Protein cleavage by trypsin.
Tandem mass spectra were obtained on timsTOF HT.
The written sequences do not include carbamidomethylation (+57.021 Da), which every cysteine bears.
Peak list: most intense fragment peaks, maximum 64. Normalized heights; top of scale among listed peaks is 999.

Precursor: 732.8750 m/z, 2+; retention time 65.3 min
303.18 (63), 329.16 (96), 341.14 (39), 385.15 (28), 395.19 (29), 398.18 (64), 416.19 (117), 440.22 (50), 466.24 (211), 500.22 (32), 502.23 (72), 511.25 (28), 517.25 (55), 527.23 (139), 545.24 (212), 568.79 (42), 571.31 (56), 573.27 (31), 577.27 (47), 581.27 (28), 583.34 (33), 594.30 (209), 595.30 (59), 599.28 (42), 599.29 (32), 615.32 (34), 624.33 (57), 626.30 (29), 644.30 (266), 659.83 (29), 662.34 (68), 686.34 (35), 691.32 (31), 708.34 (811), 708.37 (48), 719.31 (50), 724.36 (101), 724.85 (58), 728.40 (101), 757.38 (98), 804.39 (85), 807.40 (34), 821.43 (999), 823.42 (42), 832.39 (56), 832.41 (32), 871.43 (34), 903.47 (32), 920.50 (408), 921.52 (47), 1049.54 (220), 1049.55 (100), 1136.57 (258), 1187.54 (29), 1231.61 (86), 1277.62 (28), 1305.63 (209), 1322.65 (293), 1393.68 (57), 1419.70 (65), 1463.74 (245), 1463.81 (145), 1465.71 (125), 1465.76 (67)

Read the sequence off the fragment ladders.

Precursor m/z 732.8750, charge 2+, neutral mass 1463.735 Da.

y series read C-terminus first; origin at water plus a proton (19.018):
y2 303.18: +284.16 = possibly Q + R
y3 466.24: +163.06 = Y
y4 594.30: +128.06 = Q
y5 708.34: +114.04 = N
y6 821.43: +113.09 = L/I
y7 920.50: +99.07 = V
y8 1049.54: +129.04 = E
y9 1136.57: +87.03 = S
y10 1322.65: +186.08 = W
y11 1393.68: +71.03 = A
From: last y ion; to: whole peptide (MH+); difference: 71.06 = A

b ladder as read from the N-terminus, with a proton (1.007) as the base:
b ion 329.16: +328.15 = a gap, not read here
b ion 416.19: +87.03 = S
b ion 545.24: +129.05 = E
b ion 644.30: +99.06 = V
b ion 757.38: +113.08 = L/I
b ion 871.43: +114.05 = N

So far the sequence reads AAWSEVLNQY<gap 284.16>, with masses in place of the unread parts. Any L could be I.

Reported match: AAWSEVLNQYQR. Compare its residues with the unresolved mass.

QR weighs 284.160, for the gap of 284.16.
Calculated mass 1463.716 Da; observed 1463.735 Da.

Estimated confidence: high, 90%
Peaks accounted for: 303.18 y2, 329.16 b3, 398.18 b4-H2O, 416.19 b4, 466.24 y3, 502.23 int(WSEV), 527.23 b5-H2O, 545.24 b5, 568.79 y9 2+, 577.27 y4-NH3, 594.30 y4, 626.30 b6-H2O, 644.30 b6, 691.32 y5-NH3, 708.34 y5, 757.38 b7, 821.43 y6, 871.43 b8, 903.47 y7-NH3, 920.50 y7, 1049.54 y8, 1136.57 y9, 1305.63 y10-NH3, 1322.65 y10, 1393.68 y11